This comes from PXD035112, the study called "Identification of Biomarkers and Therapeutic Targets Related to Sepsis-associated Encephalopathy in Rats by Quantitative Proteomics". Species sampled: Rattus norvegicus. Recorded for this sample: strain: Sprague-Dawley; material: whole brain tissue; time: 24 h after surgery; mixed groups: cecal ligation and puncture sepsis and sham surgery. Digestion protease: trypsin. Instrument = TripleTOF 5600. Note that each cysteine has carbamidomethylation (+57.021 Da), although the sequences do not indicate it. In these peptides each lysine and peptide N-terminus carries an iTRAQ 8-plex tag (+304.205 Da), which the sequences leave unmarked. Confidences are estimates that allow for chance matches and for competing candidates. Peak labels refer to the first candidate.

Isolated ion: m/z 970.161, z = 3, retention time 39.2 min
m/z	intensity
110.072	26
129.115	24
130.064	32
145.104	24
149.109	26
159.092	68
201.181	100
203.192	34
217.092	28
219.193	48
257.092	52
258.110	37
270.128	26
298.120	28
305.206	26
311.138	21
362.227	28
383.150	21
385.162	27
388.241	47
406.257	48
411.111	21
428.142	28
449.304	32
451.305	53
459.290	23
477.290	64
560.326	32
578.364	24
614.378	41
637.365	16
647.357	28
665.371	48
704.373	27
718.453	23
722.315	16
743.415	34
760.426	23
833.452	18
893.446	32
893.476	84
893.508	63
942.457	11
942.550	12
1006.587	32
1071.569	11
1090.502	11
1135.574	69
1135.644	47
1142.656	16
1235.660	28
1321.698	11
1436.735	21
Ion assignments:
* 614.38 = y2
* 743.42 = y3
* 1071.57 = y6
* 406.26 = b1
* 477.29 = b2
* 665.37 = b4
* 893.48 = b6
* 1006.59 = b7
* 1321.70 = b9
* 1436.74 = b10
* 459.29 = b2-H2O
* 560.33 = b3-H2O
* 647.36 = b4-H2O
* 449.30 = a2
* 159.09 = imm. W
First choice: TATSLDLEWDNSEAEAQEYK - very strong, 99%
PTMs: only the fixed ones; Matched intensity: 33%; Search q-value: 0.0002